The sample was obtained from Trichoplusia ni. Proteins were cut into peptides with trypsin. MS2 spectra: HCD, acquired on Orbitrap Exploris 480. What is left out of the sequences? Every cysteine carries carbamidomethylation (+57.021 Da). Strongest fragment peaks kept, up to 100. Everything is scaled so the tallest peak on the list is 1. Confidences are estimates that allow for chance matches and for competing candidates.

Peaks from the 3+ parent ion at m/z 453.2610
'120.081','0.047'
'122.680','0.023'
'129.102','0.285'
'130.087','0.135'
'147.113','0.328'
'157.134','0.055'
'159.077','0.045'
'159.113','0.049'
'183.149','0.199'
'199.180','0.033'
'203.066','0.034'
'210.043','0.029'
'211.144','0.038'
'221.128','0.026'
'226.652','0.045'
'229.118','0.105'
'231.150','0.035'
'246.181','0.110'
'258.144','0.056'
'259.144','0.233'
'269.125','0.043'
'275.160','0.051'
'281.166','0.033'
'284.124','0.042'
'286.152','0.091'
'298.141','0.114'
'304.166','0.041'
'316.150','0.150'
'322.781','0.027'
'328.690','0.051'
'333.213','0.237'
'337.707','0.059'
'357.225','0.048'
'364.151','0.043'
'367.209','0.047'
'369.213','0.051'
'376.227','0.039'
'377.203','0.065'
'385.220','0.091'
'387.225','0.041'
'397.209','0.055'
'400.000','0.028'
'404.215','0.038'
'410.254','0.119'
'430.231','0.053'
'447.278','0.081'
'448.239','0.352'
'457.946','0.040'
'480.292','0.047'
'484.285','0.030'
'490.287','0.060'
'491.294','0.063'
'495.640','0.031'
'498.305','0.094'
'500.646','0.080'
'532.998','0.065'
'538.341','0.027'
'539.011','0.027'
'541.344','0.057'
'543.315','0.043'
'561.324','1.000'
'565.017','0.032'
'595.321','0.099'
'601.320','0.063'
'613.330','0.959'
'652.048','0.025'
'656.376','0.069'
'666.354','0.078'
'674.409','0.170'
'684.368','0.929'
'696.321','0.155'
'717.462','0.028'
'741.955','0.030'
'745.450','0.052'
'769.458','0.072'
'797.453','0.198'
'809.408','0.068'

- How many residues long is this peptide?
  Number of residues: 12.

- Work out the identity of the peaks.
  147.113 = y(1) +K; 246.181 = y(2) +V; 333.213 = y(3) +S; 448.239 = y(4) +D; 561.324 = y(5) +L; 281.166 = y(5)++; 674.409 = y(6) +I; 337.707 = y(6)++; 745.450 = y(7) +A; 286.152 = b(2) +ER; 385.220 = b(3) +V; 498.305 = b(4) +L; 613.330 = b(5) +D; 684.368 = b(6) +A; 797.453 = b(7) +I; 129.102 = y(1)-H2O; 130.087 = y(1)-NH3; 430.231 = y(4)-H2O; 543.315 = y(5)-H2O; 269.125 = b(2)-NH3; 367.209 = b(3)-H2O; 480.292 = b(4)-H2O; 595.321 = b(5)-H2O; 666.354 = b(6)-H2O; 357.225 = a(3); 656.376 = a(6); 769.458 = a(7); 203.066 = int(DS); 229.118 = int(LD); 298.141 = int(LDS-H2O); 316.150 = int(LDS); 484.285 = int(RVLD)

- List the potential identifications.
  ERVLDAILDSVK (confidence 99%)

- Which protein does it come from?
  Uncharacterized protein LOC113495565 isoform X1 (LOC113495565, A0A7E5VPN9), residues 468 to 479.

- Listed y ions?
  y1, y2, y3, y4, y5, y6 and y7.

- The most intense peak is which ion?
  m/z 561.324: y(5), the last 5 residues (LDSVK), charge 1+.